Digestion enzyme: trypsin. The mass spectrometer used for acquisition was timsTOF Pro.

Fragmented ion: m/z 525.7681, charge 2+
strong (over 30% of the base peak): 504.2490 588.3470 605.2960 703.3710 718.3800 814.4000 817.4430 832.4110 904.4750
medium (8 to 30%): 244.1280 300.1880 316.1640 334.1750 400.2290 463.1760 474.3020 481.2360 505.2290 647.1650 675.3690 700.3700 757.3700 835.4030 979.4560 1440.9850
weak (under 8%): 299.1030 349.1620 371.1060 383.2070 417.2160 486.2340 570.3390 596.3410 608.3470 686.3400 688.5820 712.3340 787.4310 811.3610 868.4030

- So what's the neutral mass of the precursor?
  1049.522 Da, obtained as 2 × (m/z − 1.00728).

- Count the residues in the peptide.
  9 amino acid residues.

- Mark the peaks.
  300.1880 [int. SLV], 463.1760 [b4], 474.3020 [y4], 481.2360 [y8-H2O++], 570.3390 [y5-H2O], 588.3470 [y5], 686.3400 [y6-NH3], 703.3710 [y6], 814.4000 [y7-H2O], 832.4110 [y7]

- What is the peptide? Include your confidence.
  AFEDNSLVR (prob. 98%)

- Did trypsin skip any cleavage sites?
  Missed cleavages: none.